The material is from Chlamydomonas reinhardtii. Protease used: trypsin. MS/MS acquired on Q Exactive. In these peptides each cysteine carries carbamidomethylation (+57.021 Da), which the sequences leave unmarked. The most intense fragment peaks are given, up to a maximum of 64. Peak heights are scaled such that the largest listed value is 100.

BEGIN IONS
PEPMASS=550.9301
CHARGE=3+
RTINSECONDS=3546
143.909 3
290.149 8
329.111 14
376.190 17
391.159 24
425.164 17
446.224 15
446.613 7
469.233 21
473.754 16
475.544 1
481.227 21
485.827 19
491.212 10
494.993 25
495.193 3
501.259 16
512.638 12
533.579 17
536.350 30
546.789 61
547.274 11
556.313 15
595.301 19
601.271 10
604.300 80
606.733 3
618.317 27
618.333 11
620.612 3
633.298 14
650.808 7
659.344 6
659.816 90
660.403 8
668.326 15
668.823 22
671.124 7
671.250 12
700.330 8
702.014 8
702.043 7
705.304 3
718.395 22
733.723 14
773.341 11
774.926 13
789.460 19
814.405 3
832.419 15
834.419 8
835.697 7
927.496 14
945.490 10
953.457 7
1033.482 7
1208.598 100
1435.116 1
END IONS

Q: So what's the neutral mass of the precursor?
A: 1649.768 Da, found by subtracting 1.00728 from the m/z and multiplying the difference by 3.

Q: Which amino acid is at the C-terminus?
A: That is arginine (R).

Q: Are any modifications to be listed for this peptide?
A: No, nothing to report.

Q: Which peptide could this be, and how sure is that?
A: {"EWQDFLDVAEKDR": 0.99}

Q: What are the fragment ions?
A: y2+ (290.15), int. QDF (391.16), int. DFLD (491.21), y9++ (546.79), y4+ (547.27), y10-H2O++ (595.30), y10++ (604.30), y5+ (618.32), y11-NH3++ (659.82), y11++ (668.33), y11++ M+1 (668.82), y7-H2O+ (814.41), y7+ (832.42), y8-H2O+ (927.50), y8+ (945.49), b8+ (1033.48)

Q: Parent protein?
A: Mitochondrial NADH:ubiquinone oxidoreductase 16 kDa subunit (CHLRE_08g378050v5, Q6QAY0), residues 24 to 36.